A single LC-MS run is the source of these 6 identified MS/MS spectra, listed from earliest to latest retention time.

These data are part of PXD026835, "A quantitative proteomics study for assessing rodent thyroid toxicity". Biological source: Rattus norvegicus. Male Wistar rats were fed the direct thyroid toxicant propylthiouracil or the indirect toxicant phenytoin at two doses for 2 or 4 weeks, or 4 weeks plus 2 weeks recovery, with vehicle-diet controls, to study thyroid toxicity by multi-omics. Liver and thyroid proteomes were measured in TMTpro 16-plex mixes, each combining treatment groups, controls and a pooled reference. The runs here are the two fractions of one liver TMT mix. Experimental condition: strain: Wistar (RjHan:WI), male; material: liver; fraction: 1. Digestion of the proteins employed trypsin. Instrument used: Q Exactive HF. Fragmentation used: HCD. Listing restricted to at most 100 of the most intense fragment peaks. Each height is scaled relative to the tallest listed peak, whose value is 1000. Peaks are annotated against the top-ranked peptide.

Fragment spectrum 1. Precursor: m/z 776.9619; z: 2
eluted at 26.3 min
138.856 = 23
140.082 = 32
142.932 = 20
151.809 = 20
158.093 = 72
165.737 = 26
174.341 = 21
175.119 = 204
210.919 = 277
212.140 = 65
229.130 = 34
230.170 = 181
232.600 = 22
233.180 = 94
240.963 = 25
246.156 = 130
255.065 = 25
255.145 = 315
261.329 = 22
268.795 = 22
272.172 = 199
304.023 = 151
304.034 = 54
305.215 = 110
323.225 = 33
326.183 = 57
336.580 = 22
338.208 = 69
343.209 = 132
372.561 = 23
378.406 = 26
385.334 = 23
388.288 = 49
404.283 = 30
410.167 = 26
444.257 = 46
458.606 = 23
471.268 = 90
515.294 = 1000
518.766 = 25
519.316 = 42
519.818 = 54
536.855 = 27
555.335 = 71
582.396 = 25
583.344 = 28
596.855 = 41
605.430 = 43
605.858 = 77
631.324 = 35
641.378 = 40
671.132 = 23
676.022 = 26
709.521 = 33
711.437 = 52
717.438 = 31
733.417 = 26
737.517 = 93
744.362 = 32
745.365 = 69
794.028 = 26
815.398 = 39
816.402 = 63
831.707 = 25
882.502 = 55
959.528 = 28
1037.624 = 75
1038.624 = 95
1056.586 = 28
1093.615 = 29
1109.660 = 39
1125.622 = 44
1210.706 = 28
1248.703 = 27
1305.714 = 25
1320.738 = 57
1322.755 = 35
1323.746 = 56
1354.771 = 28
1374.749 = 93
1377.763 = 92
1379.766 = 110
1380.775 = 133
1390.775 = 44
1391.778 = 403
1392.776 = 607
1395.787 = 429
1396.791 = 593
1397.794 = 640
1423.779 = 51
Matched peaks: 175.119 (y1) | 272.172 (y2) | 343.209 (y3) | 444.257 (y4) | 515.294 (y5) | 744.362 (y8) | 815.398 (y9) | 737.517 (b1) | 1037.624 (b5) | 519.316 (b5^2) | 158.093 (y1-NH3) | 255.145 (y2-NH3) | 326.183 (y3-NH3) | 709.521 (a1) | 305.215 (tag ion) | 519.818 (b5^2 isotope) | 745.365 (y8 isotope) | 816.402 (y9 isotope) | 1038.624 (b5 isotope)
Possible identities:
1. (+304.21)-K(+304.21)AGGDATAPR picked at isotope +1: near certain
PTMs: a TMTpro tag on the N-terminus and a TMTpro tag on K1
Chemical formula: C54[13C]14H116N16[15N]4O20
Bond coverage: 7 of 9
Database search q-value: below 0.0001
Order not fixed by the main ion series: G3-D5

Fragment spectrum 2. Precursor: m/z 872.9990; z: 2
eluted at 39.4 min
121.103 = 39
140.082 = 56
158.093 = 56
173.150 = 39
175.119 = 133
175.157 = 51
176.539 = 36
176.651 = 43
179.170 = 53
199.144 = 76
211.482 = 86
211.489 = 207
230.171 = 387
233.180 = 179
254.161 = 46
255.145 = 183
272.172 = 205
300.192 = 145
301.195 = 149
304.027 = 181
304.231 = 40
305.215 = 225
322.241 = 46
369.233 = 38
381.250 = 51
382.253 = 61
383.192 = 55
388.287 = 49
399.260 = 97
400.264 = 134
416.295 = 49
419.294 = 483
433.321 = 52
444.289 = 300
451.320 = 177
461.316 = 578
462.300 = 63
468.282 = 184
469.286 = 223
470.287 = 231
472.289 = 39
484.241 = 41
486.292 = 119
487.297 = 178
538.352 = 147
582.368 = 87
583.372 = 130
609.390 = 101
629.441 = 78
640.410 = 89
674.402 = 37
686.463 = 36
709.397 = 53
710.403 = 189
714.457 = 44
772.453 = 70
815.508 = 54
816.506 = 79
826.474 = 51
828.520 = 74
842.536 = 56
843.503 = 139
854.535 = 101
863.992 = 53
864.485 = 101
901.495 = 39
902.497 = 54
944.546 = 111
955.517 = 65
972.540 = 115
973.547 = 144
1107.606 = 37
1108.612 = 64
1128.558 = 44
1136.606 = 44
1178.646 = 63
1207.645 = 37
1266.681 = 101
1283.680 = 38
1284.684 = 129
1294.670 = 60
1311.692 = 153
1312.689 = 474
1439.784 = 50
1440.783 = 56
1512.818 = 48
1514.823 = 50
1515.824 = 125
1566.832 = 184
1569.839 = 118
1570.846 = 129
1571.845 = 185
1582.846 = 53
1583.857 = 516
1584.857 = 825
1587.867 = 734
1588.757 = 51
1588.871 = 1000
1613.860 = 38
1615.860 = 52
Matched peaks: 451.320 (y1) | 538.352 (y2) | 609.390 (y3) | 772.453 (y4) | 901.495 (y5) | 1283.680 (y9) | 461.316 (b1) | 714.457 (b4) | 843.503 (b5) | 972.540 (b6) | 640.410 (b3-NH3) | 826.474 (b5-NH3) | 955.517 (b6-NH3) | 433.321 (a1) | 629.441 (a3) | 686.463 (a4) | 815.508 (a5) | 944.546 (a6) | 863.992 (precursor-NH3^2) | 305.215 (tag ion) | 816.506 (a5 isotope) | 902.497 (y5 isotope) | 973.547 (b6 isotope) | 1284.684 (y9 isotope)
Possible identities:
1. (+304.21)-RPVGEEYASK(+304.21) picked at isotope +1: very likely
PTMs: a TMTpro tag on the N-terminus and a TMTpro tag on K10
Chemical formula: C65[13C]14H128N16[15N]4O23
Bond coverage: 7 of 9
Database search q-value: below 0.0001
Order not fixed by the main ion series: P2-G4

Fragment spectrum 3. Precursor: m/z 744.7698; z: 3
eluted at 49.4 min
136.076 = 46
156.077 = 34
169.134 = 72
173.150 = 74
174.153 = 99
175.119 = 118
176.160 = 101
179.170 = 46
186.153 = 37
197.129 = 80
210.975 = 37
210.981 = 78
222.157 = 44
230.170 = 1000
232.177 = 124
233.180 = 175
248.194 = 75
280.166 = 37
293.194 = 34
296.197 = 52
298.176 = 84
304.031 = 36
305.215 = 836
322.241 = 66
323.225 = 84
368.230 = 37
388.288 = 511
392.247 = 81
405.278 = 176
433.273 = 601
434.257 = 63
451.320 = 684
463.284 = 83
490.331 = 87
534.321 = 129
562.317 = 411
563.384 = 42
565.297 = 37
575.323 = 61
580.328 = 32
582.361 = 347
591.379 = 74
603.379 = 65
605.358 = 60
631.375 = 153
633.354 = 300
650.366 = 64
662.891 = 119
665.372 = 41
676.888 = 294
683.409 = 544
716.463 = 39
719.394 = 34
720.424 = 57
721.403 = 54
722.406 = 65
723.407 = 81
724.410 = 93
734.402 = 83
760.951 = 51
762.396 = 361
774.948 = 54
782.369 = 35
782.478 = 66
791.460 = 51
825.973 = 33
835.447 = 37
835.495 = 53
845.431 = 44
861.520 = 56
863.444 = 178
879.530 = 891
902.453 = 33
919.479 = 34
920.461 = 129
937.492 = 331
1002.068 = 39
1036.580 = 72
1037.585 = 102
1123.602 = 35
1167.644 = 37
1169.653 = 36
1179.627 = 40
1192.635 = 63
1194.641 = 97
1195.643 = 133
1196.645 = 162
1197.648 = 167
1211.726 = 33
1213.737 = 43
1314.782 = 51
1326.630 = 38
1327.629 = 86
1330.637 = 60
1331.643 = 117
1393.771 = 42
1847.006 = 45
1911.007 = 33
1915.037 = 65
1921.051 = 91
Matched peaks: 451.320 (y1) | 582.361 (y2) | 683.409 (y3) | 782.478 (y4) | 879.530 (y5) | 835.495 (y10^2) | 433.273 (b1) | 562.317 (b2) | 633.354 (b3) | 762.396 (b4) | 863.444 (b5) | 920.461 (b6) | 676.888 (b7^2) | 774.948 (b9^2) | 861.520 (y5-H2O) | 791.460 (y9-NH3^2) | 845.431 (b5-H2O) | 902.453 (b6-H2O) | 405.278 (a1) | 534.321 (a2) | 605.358 (a3) | 734.402 (a4) | 835.447 (a5) | 169.134 (internal-PV-CO) | 197.129 (internal-PV) | 280.166 (internal-PVT-H2O) | 298.176 (internal-PVT) | 490.331 (internal-GK(+304.21)) | 591.379 (internal-TGK(+304.21)) | 720.424 (internal-ETGK(+304.21)) | 305.215 (tag ion)
Possible identities:
1. (+304.21)-QEAETGK(+304.21)PVTMK(+304.21) picked at isotope +1: near certain
PTMs: a TMTpro tag on the N-terminus, a TMTpro tag on K7 and a TMTpro tag on K12
Chemical formula: C79[13C]21H170N18[15N]6O29S
Bond coverage: 11 of 11
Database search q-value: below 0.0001
Order not fixed by the main ion series: none

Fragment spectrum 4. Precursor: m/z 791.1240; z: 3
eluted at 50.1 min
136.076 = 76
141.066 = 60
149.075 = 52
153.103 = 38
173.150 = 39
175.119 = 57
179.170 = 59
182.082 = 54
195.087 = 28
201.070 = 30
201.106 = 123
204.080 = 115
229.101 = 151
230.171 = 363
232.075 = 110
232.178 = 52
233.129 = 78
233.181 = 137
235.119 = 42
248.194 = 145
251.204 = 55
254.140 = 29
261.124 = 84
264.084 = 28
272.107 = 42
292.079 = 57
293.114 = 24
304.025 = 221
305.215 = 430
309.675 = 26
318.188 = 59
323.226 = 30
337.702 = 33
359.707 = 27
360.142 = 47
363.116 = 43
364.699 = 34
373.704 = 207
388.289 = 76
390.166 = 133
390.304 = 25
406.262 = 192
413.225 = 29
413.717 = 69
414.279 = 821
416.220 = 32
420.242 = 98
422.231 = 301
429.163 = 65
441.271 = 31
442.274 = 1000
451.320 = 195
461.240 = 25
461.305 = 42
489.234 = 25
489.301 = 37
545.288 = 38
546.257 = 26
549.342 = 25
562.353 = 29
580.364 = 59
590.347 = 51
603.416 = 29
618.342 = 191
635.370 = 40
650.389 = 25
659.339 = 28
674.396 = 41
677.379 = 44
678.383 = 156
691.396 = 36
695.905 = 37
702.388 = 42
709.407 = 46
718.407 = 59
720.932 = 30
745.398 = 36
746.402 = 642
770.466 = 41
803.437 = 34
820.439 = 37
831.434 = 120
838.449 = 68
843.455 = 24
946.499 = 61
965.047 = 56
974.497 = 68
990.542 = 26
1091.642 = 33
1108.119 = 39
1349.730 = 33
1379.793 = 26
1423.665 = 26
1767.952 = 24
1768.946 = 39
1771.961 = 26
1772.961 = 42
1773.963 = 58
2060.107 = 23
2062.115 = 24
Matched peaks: 451.320 (y1) | 580.364 (y2) | 709.407 (y3) | 838.449 (y4) | 720.932 (y7^2) | 770.466 (y8^2) | 965.047 (y11^2) | 442.274 (b1) | 702.388 (b3) | 831.434 (b4) | 416.220 (b4^2) | 562.353 (y2-H2O) | 691.396 (y3-H2O) | 820.439 (y4-H2O) | 1773.963 (b10-NH3) | 414.279 (a1) | 674.396 (a3) | 803.437 (a4) | 390.166 (internal-PYE) | 489.234 (internal-PYEV) | 546.257 (internal-PYEVG) | 603.416 (internal-GIK(+304.21)) | 659.339 (internal-PYEVGI) | 136.076 (imm Y) | 305.215 (tag ion)
Possible identities:
1. (+304.21)-HPYEVGIK(+304.21)EEEK(+304.21) picked at isotope +1: near certain
PTMs: a TMTpro tag on the N-terminus, a TMTpro tag on K8 and a TMTpro tag on K12
Chemical formula: C89[13C]21H175N19[15N]6O31
Bond coverage: 8 of 11
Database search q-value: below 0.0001
Order not fixed by the main ion series: P2-Y3, G6-K8

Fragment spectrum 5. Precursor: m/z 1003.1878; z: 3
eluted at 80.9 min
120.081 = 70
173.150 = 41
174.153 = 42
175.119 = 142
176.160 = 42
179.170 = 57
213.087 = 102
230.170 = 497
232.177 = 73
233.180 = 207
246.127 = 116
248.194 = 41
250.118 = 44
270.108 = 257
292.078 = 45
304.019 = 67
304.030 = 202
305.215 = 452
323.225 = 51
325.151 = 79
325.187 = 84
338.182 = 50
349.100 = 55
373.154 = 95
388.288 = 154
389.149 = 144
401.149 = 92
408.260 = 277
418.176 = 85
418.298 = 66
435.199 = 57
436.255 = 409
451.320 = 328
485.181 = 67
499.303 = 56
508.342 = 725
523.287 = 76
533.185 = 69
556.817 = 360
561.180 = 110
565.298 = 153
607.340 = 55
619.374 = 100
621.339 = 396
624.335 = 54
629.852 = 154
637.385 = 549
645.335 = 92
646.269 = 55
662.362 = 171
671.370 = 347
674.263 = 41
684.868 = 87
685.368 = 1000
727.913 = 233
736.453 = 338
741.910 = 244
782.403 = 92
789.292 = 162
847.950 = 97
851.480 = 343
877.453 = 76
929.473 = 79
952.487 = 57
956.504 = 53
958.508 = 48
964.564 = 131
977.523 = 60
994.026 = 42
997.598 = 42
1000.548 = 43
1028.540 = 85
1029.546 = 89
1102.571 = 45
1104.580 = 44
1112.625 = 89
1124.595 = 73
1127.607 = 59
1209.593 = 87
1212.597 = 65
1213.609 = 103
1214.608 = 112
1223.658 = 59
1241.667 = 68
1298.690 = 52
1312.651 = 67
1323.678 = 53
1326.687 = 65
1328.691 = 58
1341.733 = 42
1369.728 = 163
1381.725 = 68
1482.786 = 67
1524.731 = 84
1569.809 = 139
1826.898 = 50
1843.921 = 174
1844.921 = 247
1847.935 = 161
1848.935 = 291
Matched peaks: 451.320 (y1) | 508.342 (y2) | 637.385 (y3) | 736.453 (y4) | 851.480 (y5) | 964.564 (y6) | 1124.595 (y7) | 1312.651 (y9) | 1524.731 (y11) | 436.255 (b1) | 565.298 (b2) | 997.598 (b3) | 499.303 (b3^2) | 1112.625 (b4) | 556.817 (b4^2) | 1241.667 (b5) | 621.339 (b5^2) | 1369.728 (b6) | 685.368 (b6^2) | 741.910 (b7^2) | 847.950 (b9^2) | 619.374 (y3-H2O) | 1223.658 (b5-H2O) | 408.260 (a1) | 1341.733 (a6) | 213.087 (internal-PD) | 270.108 (internal-PDG) | 292.078 (internal-MC(+57.02)) | 349.100 (internal-GMC(+57.02)) | 389.149 (internal-C(+57.02)ID) | 401.149 (internal-PDGM) | 561.180 (internal-PDGMC(+57.02)) | 674.263 (internal-PDGMC(+57.02)I) | 305.215 (tag ion)
Possible identities:
1. (+304.21)-MEK(+304.21)DEQIPDGMC(+57.02)IDVEGK(+304.21) picked at isotope +1: near certain
PTMs: a TMTpro tag on the N-terminus, a TMTpro tag on K3, carbamidomethylation on C12 and a TMTpro tag on K18
Chemical formula: C109[13C]21H215N25[15N]6O42S3
Bond coverage: 15 of 17
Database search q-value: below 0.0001
Order not fixed by the main ion series: P8-D9, G10-M11

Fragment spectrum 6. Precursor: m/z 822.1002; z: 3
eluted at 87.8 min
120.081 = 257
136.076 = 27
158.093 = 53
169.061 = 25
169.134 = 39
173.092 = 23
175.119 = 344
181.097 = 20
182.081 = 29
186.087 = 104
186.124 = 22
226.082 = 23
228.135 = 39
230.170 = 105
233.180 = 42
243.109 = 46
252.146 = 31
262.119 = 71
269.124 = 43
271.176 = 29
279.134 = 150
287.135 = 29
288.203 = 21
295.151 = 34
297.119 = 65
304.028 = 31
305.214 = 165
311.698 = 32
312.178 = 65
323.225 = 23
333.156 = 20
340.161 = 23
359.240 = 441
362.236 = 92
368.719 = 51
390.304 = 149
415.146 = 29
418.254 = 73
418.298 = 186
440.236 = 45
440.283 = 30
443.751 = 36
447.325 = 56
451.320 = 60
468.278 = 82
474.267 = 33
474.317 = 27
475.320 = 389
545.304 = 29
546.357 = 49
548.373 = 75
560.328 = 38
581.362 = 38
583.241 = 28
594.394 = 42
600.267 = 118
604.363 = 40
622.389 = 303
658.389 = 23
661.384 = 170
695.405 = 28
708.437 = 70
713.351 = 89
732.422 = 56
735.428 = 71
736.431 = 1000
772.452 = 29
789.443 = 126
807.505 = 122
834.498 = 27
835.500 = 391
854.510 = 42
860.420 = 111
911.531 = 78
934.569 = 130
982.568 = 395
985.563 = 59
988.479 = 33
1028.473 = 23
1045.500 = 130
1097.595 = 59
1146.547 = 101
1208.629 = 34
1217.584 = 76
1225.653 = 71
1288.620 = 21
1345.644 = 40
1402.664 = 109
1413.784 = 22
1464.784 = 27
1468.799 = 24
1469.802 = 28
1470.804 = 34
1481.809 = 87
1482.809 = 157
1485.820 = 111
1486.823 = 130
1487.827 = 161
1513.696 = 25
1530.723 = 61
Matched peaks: 175.119 (y1) | 312.178 (y2) | 440.236 (y3) | 600.267 (y4) | 713.351 (y5) | 860.420 (y6) | 988.479 (y7) | 1045.500 (y8) | 1146.547 (y9) | 1217.584 (y10) | 1288.620 (y11) | 1345.644 (y12) | 1402.664 (y13) | 1530.723 (y14) | 362.236 (b1) | 475.320 (b2) | 622.389 (b3) | 736.431 (b4) | 835.500 (b5) | 934.569 (b6) | 158.093 (y1-NH3) | 295.151 (y2-NH3) | 583.241 (y4-NH3) | 1028.473 (y8-NH3) | 1513.696 (y14-NH3) | 447.325 (a2) | 594.394 (a3) | 708.437 (a4) | 807.505 (a5) | 173.092 (internal-AT) | 186.087 (internal-QG) | 228.135 (internal-VQ) | 243.109 (internal-QGG) | 262.119 (internal-FN) | 269.124 (internal-TGQ-H2O) | 287.135 (internal-TGQ) | 333.156 (internal-GQF) | 120.081 (imm F) | 305.214 (tag ion)
Possible identities:
1. (+304.21)-GLFNVVQGGAATGQFLC(+57.02)QHR: near certain
PTMs: a TMTpro tag on the N-terminus and carbamidomethylation on C17
Chemical formula: C102[13C]7H171N31[15N]2O30S
Bond coverage: 19 of 19
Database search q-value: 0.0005
Order not fixed by the main ion series: none